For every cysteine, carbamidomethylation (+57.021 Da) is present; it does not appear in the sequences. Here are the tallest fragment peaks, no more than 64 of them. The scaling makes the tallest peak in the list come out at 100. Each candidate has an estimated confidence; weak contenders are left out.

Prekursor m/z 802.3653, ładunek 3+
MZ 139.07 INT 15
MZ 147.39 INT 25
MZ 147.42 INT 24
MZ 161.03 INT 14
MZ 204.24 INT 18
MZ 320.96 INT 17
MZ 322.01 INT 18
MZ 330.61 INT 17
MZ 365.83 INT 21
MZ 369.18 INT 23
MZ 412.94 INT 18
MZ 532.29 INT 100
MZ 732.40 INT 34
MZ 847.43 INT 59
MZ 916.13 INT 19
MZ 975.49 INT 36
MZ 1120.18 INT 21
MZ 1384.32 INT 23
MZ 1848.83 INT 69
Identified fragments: 532.29 (y6); 732.40 (y8 +SI); 847.43 (y9 +D); 975.49 (y11 +GA); 1848.83 (y22); 369.18 (int(PAEA))
Leading candidate: TSPAEAPGSAGSESGGSGADSIGGVSGR (confidence 60%); other (confidence 40%)

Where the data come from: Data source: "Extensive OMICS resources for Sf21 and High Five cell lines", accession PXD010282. Species in the dataset: Spodoptera frugiperda and Trichoplusia ni. Experimental condition: strain: High Five; material: cells; extract: tryptic peptides, high pH reversed-phase prefractionated; method: MaxQuant Andromeda peak list, HCD FTMS. The protease used was trypsin. Fragment m/z values are singly charged equivalents where a charge could be assigned, and as recorded otherwise.